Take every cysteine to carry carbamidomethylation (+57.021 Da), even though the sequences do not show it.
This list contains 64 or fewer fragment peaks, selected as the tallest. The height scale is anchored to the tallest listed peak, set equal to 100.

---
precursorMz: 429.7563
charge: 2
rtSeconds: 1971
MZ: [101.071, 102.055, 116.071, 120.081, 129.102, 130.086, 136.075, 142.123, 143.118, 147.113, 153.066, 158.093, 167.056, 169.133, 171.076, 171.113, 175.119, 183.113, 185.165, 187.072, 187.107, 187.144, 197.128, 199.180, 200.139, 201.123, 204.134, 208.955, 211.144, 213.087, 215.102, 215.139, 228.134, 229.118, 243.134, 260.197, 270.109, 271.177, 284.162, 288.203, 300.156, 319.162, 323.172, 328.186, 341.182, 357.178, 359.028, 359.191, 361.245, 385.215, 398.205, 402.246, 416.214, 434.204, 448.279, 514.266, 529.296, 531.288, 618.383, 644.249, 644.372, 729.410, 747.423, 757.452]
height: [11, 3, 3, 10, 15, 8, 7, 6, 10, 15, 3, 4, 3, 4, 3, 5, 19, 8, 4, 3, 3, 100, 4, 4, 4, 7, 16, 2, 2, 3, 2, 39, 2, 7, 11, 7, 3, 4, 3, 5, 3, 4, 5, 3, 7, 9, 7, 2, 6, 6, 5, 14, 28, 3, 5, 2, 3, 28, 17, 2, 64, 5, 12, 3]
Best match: TLIENIR (0.95)
Monoisotopic mass: 857.4971 Da | Error: +1.1 ppm | Intensity explained: 53% | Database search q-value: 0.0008
Fragment assignments: 102.055 (immonium E) | 158.093 (y1-NH3) | 175.119 (y1) | 187.144 (a2) | 197.128 (b2-H2O) | 200.139 (int(NI-CO)) | 215.139 (b2) | 228.134 (int(NI)) | 243.134 (int(IE)) | 271.177 (y2-NH3) | 288.203 (y2) | 357.178 (int(IEN)) | 385.215 (y3-NH3) | 402.246 (y3) | 514.266 (y4-NH3) | 531.288 (y4) | 644.372 (y5) | 757.452 (y6)
Likely interfering peptide: LDVIPDGK [z=2] - 147.113 (y1) | 204.134 (y2) | 229.118 (b2) | 319.162 (y3) | 328.186 (b3) | 416.214 (y4) | 529.296 (y5)

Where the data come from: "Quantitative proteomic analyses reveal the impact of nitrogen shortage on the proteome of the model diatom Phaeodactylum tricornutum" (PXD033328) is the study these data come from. The sample is from Phaeodactylum tricornutum. Recorded for this sample: strain: Pt1 CCMP2561; material: cells; time: 7 days. The peptides result from digestion with trypsin. The instrument in this experiment was Q Exactive HF; ions were fragmented by HCD.